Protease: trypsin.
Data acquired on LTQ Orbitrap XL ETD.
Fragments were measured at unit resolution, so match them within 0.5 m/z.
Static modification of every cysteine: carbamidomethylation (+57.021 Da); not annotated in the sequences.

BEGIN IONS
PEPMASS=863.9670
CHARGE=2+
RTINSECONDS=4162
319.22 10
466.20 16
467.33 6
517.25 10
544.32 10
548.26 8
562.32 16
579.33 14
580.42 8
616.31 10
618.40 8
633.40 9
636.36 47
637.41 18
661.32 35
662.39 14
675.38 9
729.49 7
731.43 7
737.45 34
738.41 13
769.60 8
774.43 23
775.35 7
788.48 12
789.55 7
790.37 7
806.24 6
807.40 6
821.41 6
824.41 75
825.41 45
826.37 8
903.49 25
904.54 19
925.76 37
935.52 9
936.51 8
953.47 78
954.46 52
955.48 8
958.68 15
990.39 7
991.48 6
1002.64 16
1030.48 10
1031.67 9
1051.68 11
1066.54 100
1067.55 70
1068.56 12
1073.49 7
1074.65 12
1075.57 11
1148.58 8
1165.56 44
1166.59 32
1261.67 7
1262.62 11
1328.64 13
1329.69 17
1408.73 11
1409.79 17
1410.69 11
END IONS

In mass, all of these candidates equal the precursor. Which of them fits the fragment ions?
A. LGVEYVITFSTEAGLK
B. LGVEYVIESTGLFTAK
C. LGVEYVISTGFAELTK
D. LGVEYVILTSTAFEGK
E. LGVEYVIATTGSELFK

Answer: B (LGVEYVIESTGLFTAK).

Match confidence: confident, 99%
Identified fragments: y(3) at 319.22, y(4) at 466.20, y(4) M+1 at 467.33, b(5)-H2O at 544.32, b(5) or y(5)-NH3 at 562.32, y(5) at 579.33, y(6)-H2O at 618.40, a(6) at 633.40, y(6) at 636.36, y(6) M+1 at 637.41, b(6) at 661.32, b(6) M+1 at 662.39, y(13)++ at 729.49, y(7) at 737.45, y(7) M+1 at 738.41, b(7) at 774.43, b(7) M+1 at 775.35, y(8) at 824.41, y(8) M+1 at 825.41, b(8) at 903.49, y(9)-H2O at 935.52, y(9) at 953.47, y(9) M+1 at 954.46, b(9) at 990.39, y(10) at 1066.54, y(10) M+1 at 1067.55, b(10)-H2O at 1073.49, y(11) at 1165.56, y(11) M+1 at 1166.59, b(12) at 1261.67, y(12) at 1328.64, b(13) at 1408.73